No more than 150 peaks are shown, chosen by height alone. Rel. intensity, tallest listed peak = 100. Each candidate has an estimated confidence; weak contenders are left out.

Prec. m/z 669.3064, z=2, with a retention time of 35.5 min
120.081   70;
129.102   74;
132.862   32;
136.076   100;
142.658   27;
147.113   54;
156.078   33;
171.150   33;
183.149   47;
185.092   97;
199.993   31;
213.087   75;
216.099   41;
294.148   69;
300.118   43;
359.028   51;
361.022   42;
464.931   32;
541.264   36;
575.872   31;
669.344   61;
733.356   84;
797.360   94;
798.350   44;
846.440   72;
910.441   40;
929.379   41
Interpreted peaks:
m/z 147.113: y1+ +K
m/z 294.148: y2+ +M(ox)
m/z 797.360: y7+
m/z 910.441: y8+ +L
m/z 213.087: b2+ +DP
m/z 300.118: b3+ +S
m/z 541.264: b5+ +QL
m/z 129.102: y1-H2O+
m/z 733.356: y7-CH4SO+
m/z 846.440: y8-CH4SO+
m/z 798.350: b8-H2O+
m/z 185.092: a2+
Shortlist:
1. DPSQLGMSIDM(ox)K [95%]
Modified residues: oxidation on M11 | Molecular formula: C54H92N14O21S2 | Error: -1.5 ppm | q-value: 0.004 | Source protein: Bifunctional inhibitor/plant lipid transfer protein/seed storage helical domain-containing protein (OLEA9_A080790, A0A8S0UXH5) | Location: 105-116 | Taxon: Olea europaea | Residues the ladder does not order: D1-P2, G6-D10

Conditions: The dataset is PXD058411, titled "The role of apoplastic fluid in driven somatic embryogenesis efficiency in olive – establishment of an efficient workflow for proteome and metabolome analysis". Taxon: Olea europaea subsp. europaea. The study develops a workflow to analyse proteins and metabolites secreted by olive embryogenic cultures into their liquid conditioned medium, to explore factors affecting somatic embryogenesis competence. Secreted proteins were concentrated by lyophilization, precipitated, and identified by LC-MS/MS, while metabolites were profiled by NMR against fresh control medium. Experimental condition: strain: cultivar Galega vulgar, embryogenic line; material: conditioned culture medium (secretome). The enzyme used for digestion was trypsin. Instrument used: Orbitrap Exploris 240.